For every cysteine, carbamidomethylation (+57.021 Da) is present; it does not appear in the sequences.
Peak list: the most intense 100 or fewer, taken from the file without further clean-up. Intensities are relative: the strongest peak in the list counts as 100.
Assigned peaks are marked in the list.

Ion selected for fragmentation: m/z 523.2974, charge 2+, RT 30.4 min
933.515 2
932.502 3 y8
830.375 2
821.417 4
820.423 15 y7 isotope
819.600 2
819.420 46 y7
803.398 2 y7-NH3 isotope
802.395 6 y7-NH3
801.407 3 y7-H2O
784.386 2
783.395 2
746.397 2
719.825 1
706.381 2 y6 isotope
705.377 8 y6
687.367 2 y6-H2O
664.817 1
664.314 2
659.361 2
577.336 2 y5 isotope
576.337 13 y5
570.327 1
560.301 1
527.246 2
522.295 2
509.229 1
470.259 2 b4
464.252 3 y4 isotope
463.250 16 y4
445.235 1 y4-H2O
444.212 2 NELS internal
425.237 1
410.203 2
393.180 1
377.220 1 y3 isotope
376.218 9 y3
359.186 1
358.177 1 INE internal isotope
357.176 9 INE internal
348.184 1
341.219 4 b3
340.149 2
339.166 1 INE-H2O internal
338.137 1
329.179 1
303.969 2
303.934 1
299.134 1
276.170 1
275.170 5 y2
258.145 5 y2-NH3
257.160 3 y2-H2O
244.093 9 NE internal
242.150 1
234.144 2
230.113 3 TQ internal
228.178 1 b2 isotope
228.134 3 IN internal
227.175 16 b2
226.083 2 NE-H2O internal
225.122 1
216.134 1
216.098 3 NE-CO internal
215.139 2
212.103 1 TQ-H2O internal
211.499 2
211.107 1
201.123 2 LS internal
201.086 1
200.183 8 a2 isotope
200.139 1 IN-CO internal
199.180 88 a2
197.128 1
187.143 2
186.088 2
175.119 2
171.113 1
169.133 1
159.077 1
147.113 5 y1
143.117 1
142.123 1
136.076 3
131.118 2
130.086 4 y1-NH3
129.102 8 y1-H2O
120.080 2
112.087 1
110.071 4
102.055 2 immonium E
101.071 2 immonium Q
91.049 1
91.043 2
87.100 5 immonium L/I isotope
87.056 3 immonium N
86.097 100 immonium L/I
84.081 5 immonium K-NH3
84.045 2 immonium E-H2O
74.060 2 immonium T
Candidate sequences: {"LINELSTQK": 0.99}
Molecular formula: C45H80N12O16 | Explained intensity: 84% | Backbone bonds with an ion: 8 of 8 | Protein match: Myosin-4 (Myh4, Q5SX39) | Location: 1273-1281 | Precursor neutral mass: 1044.580 Da | Order taken from the database: none

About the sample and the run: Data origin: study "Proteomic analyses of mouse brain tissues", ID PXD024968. The sample was sourced from Mus musculus. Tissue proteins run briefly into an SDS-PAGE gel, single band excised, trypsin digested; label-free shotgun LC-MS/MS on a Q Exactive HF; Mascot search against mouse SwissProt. The proteins underwent trypsin digestion. MS/MS on Q Exactive HF, fragmentation by HCD.